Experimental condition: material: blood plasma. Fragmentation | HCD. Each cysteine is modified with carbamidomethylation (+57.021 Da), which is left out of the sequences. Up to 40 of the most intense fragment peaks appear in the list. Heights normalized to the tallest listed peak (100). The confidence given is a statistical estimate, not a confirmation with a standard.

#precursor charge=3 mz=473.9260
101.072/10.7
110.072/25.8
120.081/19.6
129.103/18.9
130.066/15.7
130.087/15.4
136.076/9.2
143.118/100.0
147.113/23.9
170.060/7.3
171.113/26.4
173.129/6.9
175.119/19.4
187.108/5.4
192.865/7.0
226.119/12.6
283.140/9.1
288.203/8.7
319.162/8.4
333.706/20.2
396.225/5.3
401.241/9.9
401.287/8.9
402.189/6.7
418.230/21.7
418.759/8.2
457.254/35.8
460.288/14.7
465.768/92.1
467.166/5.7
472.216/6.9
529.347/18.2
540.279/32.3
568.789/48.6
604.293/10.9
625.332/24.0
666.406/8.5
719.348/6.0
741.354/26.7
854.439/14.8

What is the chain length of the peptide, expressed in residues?
14 amino acid residues.

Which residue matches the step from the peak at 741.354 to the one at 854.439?
The gap amounts to 113.085; the matching residue is leucine or isoleucine (L/I) at residue mass 113.084.

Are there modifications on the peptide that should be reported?
No.

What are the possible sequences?
GILGPQLHADVGDK (very strong, 99%)

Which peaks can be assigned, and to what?
147.113 = y1; 319.162 = y3; 418.230 = y4; 604.293 = y6; 741.354 = y7; 854.439 = y8; 540.279 = y10++; 568.789 = y11++; 625.332 = y12++; 171.113 = b2; 129.103 = y1-H2O; 130.087 = y1-NH3; 143.118 = a2; 226.119 = PQ internal; 283.140 = GPQ internal; 396.225 = LGPQ internal; 101.072 = Q immonium; 110.072 = H immonium

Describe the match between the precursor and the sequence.
Since the calculated m/z is 473.9245, the error works out to +3.1 ppm.

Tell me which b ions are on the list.
b2.

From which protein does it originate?
Ceruloplasmin (CP, P00450), residues 806 to 819.

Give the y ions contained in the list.
y1, y3, y4, y6, y7, y8, y10, y11 and y12.